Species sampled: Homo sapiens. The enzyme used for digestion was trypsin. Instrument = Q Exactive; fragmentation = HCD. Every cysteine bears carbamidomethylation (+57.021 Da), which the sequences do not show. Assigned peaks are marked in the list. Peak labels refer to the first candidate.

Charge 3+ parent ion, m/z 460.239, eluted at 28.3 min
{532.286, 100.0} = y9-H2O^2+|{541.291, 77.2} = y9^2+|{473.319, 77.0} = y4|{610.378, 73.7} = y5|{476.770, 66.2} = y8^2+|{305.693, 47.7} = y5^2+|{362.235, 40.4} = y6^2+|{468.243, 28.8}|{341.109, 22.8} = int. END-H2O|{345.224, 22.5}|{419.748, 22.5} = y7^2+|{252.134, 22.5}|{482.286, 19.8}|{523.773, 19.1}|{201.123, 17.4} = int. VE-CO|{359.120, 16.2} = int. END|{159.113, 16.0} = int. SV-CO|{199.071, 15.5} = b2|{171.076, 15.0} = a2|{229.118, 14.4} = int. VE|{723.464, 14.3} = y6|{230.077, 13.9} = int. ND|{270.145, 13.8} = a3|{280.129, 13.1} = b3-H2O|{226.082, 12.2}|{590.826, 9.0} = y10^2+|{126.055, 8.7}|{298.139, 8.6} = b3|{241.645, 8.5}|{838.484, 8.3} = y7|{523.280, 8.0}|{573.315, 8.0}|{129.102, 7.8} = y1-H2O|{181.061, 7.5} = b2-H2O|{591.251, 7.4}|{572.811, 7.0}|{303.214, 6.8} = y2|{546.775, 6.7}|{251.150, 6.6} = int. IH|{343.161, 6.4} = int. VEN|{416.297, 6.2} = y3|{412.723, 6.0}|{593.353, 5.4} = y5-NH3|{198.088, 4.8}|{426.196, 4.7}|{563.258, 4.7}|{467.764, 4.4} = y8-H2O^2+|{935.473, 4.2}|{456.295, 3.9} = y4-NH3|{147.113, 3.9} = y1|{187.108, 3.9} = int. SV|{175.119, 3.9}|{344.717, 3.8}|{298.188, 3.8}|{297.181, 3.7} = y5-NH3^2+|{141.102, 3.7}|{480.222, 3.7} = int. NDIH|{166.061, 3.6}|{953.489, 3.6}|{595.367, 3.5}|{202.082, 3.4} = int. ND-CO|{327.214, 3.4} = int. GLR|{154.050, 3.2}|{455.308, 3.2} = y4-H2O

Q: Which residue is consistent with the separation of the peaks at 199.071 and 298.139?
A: The gap comes to 99.068. The residue that fits is valine (V), residue mass 99.068.

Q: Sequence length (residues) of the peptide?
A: 12 amino acid residues.

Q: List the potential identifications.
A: (pyro)-QSVENDIHGLRK (confidence 0.99)

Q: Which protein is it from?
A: Keratin, type I cytoskeletal 18 (KRT18, P05783), residues 176 to 187.

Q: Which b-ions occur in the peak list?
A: b2 and b3.

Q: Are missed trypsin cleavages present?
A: The count is 1, after R11.

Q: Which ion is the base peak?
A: m/z 532.286 = y9-H2O^2+; the last 9 residues (ENDIHGLRK), charge 2+ after loss of water.